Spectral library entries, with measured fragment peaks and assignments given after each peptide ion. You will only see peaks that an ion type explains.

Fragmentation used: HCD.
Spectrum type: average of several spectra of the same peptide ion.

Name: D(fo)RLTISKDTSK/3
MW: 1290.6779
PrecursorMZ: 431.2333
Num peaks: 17
60.0449 6 imm S
74.0604 18 y1++
84.0809 76 imm K-NH3
86.0967 72 imm L/I
101.1075 3 imm K
129.1018 100 y1-H2O
130.0858 17 y1-NH3
147.1121 16 y1
234.1439 5 y2
300.1298 14 b2
335.1910 4 y3
413.2108 11 b3
450.2166 13 y4
470.2409 4 b8-H2O++
514.2583 22 b4
627.3442 4 b5
665.3423 11 y6
Assignment confidence: near certain

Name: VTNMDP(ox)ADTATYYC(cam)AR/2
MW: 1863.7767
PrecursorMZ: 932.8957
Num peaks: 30
136.0756 5 imm Y
173.1277 8 a2
175.1185 24 y1
183.1121 9 b2-H2O
198.0867 4 int TN-H2O
201.1228 24 b2
216.0967 33 int TN
218.0948 9 int NM-CO
246.0898 41 int NM
246.1552 9 y2
247.0723 5 int MD
297.1547 53 b3-H2O
315.1653 38 b3
347.1363 6 int TNM
361.1165 43 int NMD
389.1592 11 y3-NH3
406.1855 22 y3
446.2032 6 b4
462.1629 25 int TNMD
544.2096 5 b5-NH3
552.2211 18 y4-NH3
561.2346 9 b5
569.2489 41 y4
732.3116 22 y5
833.3586 50 y6
904.3931 61 y7
1005.4425 91 y8
1120.4707 74 y9
1173.5056 7 y10-H2O
1191.5078 100 y10
Assignment confidence: near certain

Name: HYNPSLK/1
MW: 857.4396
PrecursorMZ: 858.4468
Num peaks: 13
110.0714 18 imm H
260.1976 5 y2
301.1295 8 b2
415.1718 78 b3
426.2708 6 y4-H2O
444.2808 100 y4
541.2938 7 y5-NH3
558.3243 81 y5
599.2510 6 b5
694.3308 9 b6-H2O
712.3413 46 b6
721.3920 17 y6
840.4362 41 parent-H2O
Assignment confidence: near certain

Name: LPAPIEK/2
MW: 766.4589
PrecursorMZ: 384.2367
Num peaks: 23
141.1021 59 int PA-CO
147.1127 19 y1
169.0969 57 int PA
183.1490 100 a2
211.1439 54 b2
215.1384 4 int IE-CO
243.1337 7 int IE
243.6495 6 y4++
258.1446 72 y2-H2O
264.1702 12 b3-H2O
266.1491 10 int PAP
276.1554 42 y2
282.1806 6 b3
322.1758 2 int PIE-H2O
327.6940 1 y6++
340.1866 30 int PIE
351.2413 2 a4
379.2364 2 b4
389.2389 14 y3
411.2229 7 int APIE
486.2922 34 y4
539.3149 2 y5-H2O
557.3286 13 y5
Assignment confidence: near certain